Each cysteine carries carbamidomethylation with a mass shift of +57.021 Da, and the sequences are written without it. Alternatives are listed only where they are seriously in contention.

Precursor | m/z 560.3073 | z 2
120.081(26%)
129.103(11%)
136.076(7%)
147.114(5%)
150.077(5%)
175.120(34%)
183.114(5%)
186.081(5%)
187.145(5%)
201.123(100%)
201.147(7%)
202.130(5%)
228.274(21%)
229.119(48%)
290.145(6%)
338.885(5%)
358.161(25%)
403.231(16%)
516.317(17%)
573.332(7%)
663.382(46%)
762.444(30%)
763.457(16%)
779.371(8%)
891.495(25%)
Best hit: DLEVFILDR
Chance of being right: 99%
PTMs: none
Precursor mass error: +2.6 ppm
Share of listed intensity explained: 77%
Cleavages seen: 7 of 8
Measured neutral mass: 1118.600 Da
Order not shown by the fragments: D1-L2
Annotated peaks:
120.081,imm F
175.120,y1+
201.123,a2+
229.119,b2+
290.145,y2+
358.161,b3+
403.231,y3+
516.317,y4+
663.382,y5+
762.444,y6+
891.495,y7+

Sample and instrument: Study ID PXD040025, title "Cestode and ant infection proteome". The specimen is from Temnothorax nylanderi. Protein cleavage by trypsin. Acquisition details: instrument Q Exactive HF, fragmentation HCD.